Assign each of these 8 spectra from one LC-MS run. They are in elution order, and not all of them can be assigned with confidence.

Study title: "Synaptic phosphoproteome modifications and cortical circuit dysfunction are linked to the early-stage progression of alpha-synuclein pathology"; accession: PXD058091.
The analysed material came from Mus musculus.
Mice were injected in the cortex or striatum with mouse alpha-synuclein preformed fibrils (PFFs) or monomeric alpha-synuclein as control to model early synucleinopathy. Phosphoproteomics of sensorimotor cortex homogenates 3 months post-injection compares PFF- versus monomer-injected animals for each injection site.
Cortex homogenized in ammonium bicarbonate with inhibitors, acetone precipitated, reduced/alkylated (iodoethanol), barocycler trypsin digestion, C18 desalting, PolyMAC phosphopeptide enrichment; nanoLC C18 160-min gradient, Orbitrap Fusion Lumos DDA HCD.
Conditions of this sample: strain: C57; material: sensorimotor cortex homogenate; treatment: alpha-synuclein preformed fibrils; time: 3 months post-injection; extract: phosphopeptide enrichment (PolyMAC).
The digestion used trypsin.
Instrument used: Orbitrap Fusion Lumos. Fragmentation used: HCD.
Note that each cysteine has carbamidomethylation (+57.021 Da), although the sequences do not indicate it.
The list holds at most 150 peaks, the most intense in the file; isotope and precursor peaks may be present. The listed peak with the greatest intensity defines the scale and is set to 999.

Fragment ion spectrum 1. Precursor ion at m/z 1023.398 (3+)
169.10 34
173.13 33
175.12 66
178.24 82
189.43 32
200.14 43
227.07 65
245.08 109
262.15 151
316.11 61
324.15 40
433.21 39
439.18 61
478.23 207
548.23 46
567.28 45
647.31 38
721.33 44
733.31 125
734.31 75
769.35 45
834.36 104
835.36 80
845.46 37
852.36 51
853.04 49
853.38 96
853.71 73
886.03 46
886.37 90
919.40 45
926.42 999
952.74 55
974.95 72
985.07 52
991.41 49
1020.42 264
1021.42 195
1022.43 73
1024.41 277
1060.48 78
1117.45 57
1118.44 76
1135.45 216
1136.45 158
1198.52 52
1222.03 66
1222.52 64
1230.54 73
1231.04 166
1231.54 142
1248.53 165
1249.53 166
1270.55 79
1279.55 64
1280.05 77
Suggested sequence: EDAPPEDKESES[Phospho]EAKLDGETAS[Phospho]DSESR
Confidence in the match: tentative
Competing matches: EDAPPEDKES[Phospho]ESEAKLDGETAS[Phospho]DSESR (tentative)
The peaks do not settle the modification site.
Measured neutral mass: 3067.172 Da
Marked peaks (best match):
175.12  y1
227.07  b2-18
245.08  b2
262.15  y2
316.11  b3
324.15  PPE internal
439.18  PPED internal
478.23  y4
733.31  y7-98
834.36  y8-98
835.36  y8-98 13C
1020.42  y10-98
1021.42  y10-98 13C
1022.43  y10-98 13C2
1135.45  y11-98
1136.45  y11-98 13C
1248.53  y12-98
1249.53  y12-98 13C
1279.55  y23-98^2+
1280.05  y23-98^2+ 13C

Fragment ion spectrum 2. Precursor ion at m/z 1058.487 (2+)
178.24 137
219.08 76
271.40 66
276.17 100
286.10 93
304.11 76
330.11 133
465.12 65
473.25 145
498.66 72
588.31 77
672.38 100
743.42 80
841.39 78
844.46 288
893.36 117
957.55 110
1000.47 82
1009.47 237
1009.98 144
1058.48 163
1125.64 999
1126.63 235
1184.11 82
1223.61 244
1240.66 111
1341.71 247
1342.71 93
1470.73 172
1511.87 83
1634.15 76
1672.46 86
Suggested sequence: MSESLETDPAITAAKQS[Phospho]TR
Confidence in the match: fairly confident
Competing matches: MSESLETDPAITAAKQST[Phospho]R (doubtful)
The peaks do not settle the modification site.
Elemental formula: C83H143N24O36PS; Organism: Mus musculus; Measured neutral mass: 2114.959 Da
Marked peaks (best match):
219.08  b2
276.17  y2
286.10  SES-18 internal
304.11  SES internal
330.11  b3-18
473.25  y4-98
672.38  y6-98
743.42  y7-98
841.39  y7
844.46  y8-98
957.55  y9-98
1058.48  prec^2+
1125.64  y11-98
1126.63  y11-98 13C
1223.61  y11
1240.66  y12-98
1341.71  y13-98
1342.71  y13-98 13C

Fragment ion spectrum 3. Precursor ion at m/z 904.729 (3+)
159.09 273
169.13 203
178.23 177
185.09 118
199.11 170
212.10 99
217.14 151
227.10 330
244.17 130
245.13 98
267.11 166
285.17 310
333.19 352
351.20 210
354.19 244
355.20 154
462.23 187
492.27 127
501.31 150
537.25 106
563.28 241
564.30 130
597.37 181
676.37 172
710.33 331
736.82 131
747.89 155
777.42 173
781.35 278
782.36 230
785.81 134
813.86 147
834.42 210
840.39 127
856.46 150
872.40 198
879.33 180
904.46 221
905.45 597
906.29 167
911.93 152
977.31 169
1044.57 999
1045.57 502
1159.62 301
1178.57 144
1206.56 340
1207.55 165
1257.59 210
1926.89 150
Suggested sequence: RQS[Phospho]S[Phospho]TADAPEAQHEPGITITEWK
Confidence in the match: tentative
Competing matches: RQS[Phospho]ST[Phospho]ADAPEAQHEPGITITEWK (doubtful); RQSS[Phospho]T[Phospho]ADAPEAQHEPGITITEWK (doubtful)
The peaks do not settle the modification site.
Organism: Mus musculus; Measured neutral mass: 2711.165 Da
Marked peaks (best match):
159.09  imm(W)
285.17  b2
333.19  y2
354.19  b3-98
462.23  y3
563.28  y4
676.37  y5
777.42  y6
785.81  b14-98^2+
879.33  b8-98
977.31  b8
1044.57  y9
1045.57  y9 13C

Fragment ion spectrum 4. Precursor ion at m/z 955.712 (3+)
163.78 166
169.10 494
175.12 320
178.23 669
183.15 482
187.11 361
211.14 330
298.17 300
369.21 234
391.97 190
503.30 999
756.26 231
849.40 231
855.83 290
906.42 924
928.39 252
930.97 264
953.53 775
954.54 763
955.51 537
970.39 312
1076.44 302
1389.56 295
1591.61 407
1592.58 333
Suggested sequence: APLSFTNPLHSDDS[Phospho]DS[Phospho]DGGSSDGAVTR
Confidence in the match: doubtful
Competing matches: APLSFTNPLHS[Phospho]DDS[Phospho]DSDGGSSDGAVTR (doubtful); APLSFTNPLHS[Phospho]DDSDS[Phospho]DGGSSDGAVTR (doubtful); APLSFT[Phospho]NPLHSDDS[Phospho]DSDGGSSDGAVTR (doubtful)
The peaks do not settle the modification site.
Measured neutral mass: 2864.114 Da
Marked peaks (best match):
169.10  b2
175.12  y1
298.17  PLS internal
369.21  b4
503.30  y5
849.40  y9
906.42  y10

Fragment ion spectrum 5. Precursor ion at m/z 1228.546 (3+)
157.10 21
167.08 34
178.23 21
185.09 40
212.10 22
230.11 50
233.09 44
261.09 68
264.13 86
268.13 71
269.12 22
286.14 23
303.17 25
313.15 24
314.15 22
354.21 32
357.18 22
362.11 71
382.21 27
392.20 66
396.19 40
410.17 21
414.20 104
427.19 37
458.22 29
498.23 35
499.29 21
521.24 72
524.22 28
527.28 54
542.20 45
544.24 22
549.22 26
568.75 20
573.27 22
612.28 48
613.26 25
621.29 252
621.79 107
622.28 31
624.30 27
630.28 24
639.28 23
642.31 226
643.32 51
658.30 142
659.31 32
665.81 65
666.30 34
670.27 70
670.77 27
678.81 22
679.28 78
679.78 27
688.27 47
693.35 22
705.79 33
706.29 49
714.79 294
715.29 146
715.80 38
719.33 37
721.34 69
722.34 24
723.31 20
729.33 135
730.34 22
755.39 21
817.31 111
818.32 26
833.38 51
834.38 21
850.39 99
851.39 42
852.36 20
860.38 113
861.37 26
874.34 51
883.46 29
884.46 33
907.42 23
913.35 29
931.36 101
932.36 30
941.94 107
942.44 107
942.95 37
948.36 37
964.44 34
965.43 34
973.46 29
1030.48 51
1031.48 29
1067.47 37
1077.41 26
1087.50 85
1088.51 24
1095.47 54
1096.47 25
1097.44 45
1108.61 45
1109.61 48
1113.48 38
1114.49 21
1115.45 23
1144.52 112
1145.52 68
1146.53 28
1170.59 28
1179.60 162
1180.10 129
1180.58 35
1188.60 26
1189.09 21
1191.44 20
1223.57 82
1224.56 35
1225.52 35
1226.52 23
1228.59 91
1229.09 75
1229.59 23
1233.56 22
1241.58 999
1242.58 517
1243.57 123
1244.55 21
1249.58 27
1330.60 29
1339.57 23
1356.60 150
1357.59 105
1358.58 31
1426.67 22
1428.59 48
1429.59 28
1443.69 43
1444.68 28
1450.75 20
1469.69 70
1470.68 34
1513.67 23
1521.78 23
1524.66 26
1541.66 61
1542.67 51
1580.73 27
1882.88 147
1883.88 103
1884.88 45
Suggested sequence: MEPPS[Phospho]PTQEGGPSQNALPSTQLDPGGGLMAHEGGMK
Confidence in the match: tentative
Competing matches: MEPPSPT[Phospho]QEGGPSQNALPSTQLDPGGGLMAHEGGMK (doubtful); MEPPSPTQEGGPS[Phospho]QNALPSTQLDPGGGLMAHEGGMK (doubtful)
The peaks do not settle the modification site.
Measured neutral mass: 3682.616 Da
Marked peaks (best match):
157.10  PS-28 internal
167.08  PS-18 internal
185.09  PS internal
212.10  GGP internal
230.11  TQ internal
233.09  a2
261.09  b2
268.13  PST-18 internal
269.12  PGGG internal
286.14  PST internal
313.15  PSQ internal
314.15  QNA internal
357.18  QLD internal
362.11  PPS[Phospho] internal
382.21  PGGGL internal
392.20  y4
414.20  PSTQ internal
427.19  PSQN internal
458.22  TQLD internal
498.23  PSQNA internal
521.24  y5
524.22  b5-98
527.28  PSTQL internal
621.29  y13^2+
621.79  y13^2+ 13C
642.31  PSTQLD internal
643.32  PSTQLD internal 13C
658.30  y6
659.31  y6 13C
678.81  y14^2+
688.27  PPS[Phospho]PTQ internal
729.33  y7
730.34  y7 13C
860.38  y8
861.37  y8 13C
941.94  y19^2+
942.44  y19^2+ 13C
942.95  y19^2+ 13C2
948.36  b8
973.46  y9
1030.48  y10
1031.48  y10 13C
1087.50  y11
1088.51  y11 13C
1144.52  y12
1145.52  y12 13C
1146.53  y12 13C2
1191.44  b11
1223.57  y13-18
1224.56  y13-18 13C
1241.58  y13
1242.58  y13 13C
1339.57  y14-17
1356.60  y14
1469.69  y15
1580.73  y16-17
1882.88  y19
1883.88  y19 13C
1884.88  y19 13C2

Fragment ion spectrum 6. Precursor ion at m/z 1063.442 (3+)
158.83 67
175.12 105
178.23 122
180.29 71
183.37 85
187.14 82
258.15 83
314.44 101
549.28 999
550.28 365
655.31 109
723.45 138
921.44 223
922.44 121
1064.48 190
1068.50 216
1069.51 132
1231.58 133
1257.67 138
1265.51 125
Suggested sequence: SAVHYDEDS[Phospho]GSEEETLQYFSAVDPNYR
Confidence in the match: doubtful
Competing matches: SAVHYDEDSGS[Phospho]EEETLQYFSAVDPNYR (doubtful); SAVHYDEDSGSEEET[Phospho]LQYFSAVDPNYR (doubtful); SAVHY[Phospho]DEDSGSEEETLQYFSAVDPNYR (doubtful)
The peaks do not settle the modification site.
Measured neutral mass: 3187.304 Da
Marked peaks (best match):
175.12  y1
258.15  b3
549.28  y4
550.28  y4 13C
921.44  y8
922.44  y8 13C
1068.50  y9
1069.51  y9 13C
1231.58  y10

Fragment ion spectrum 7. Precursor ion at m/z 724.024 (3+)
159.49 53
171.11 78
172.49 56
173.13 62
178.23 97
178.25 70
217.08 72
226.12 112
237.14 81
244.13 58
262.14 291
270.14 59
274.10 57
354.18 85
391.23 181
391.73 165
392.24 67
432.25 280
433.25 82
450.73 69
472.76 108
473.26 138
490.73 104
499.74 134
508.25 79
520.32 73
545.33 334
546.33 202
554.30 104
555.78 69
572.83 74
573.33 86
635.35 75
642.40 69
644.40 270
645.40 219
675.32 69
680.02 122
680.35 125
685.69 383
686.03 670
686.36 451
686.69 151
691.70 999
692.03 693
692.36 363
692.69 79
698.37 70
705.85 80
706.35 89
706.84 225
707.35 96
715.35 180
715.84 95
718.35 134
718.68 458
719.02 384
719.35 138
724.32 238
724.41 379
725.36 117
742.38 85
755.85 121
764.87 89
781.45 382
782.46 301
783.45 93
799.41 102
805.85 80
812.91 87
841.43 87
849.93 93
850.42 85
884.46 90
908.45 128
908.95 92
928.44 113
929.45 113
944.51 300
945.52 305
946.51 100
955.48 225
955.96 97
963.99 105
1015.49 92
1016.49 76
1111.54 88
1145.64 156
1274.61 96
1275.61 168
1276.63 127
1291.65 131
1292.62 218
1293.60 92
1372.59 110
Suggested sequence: QRSLS[Phospho]TSGESLYHVLGLDK
Confidence in the match: tentative
Competing matches: QRS[Phospho]LSTSGESLYHVLGLDK (doubtful); QRSLSTS[Phospho]GESLYHVLGLDK (doubtful); QRSLST[Phospho]SGESLYHVLGLDK (doubtful)
The peaks do not settle the modification site.
Organism: Mus musculus; Measured neutral mass: 2169.050 Da
Marked peaks (best match):
244.13  y2-18
262.14  y2
274.10  SGE internal
391.23  y7^2+
391.73  y7^2+ 13C
392.24  y7^2+ 13C2
432.25  y4
433.25  y4 13C
472.76  y8^2+
508.25  b10-98^2+
545.33  y5
546.33  y5 13C
554.30  b5-98
572.83  y10^2+
573.33  y10^2+ 13C
644.40  y6
645.40  y6 13C
718.35  prec-17^3+
742.38  b7-98
781.45  y7
782.46  y7 13C
783.45  y7 13C2
799.41  b8-98
928.44  b9-98
929.45  b9-98 13C
944.51  y8
945.52  y8 13C
1015.49  b10-98
1016.49  b10-98 13C
1372.59  b12-17

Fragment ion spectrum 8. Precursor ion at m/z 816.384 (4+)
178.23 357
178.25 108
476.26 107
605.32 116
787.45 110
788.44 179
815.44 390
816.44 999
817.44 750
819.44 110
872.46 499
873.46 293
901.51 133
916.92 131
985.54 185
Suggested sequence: no reliable match
Measured neutral mass: 3261.507 Da